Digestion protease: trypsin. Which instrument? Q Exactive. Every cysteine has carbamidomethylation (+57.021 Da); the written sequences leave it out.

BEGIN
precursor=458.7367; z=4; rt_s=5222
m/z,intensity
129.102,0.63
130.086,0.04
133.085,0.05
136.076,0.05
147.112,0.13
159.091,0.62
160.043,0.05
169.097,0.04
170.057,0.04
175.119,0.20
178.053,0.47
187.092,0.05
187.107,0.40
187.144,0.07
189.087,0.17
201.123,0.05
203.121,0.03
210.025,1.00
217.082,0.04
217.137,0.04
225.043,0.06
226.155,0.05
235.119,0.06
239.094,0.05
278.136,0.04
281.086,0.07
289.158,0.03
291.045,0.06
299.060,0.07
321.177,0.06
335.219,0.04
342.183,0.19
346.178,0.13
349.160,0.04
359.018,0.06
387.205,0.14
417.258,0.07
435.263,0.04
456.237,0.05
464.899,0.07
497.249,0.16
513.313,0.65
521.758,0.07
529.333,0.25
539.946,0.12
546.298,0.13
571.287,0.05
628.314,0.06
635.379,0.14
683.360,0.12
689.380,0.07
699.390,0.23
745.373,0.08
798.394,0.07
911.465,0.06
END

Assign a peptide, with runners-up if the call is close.
DVKPHNVMIDHENRK [99%]

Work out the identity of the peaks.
{"147.112": "y_1+", "417.258": "y_3+", "546.298": "y_4+", "683.360": "y_5+", "342.183": "y_5++", "798.394": "y_6+", "911.465": "y_7+", "456.237": "y_7++", "521.758": "y_8++", "571.287": "y_9++", "628.314": "y_10++", "464.899": "y_11+++", "745.373": "y_12++", "497.249": "y_12+++", "539.946": "y_13+++", "289.158": "b_5++", "346.178": "b_6++", "129.102": "y_1-H2O+", "130.086": "y_1-NH3+", "387.205": "b_7-NH3++", "187.107": "a_2+", "349.160": "int PHN"}

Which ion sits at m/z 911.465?
m/z 911.465 is identified as y_7+, representing the last 7 residues (IDHENRK), charge 1+.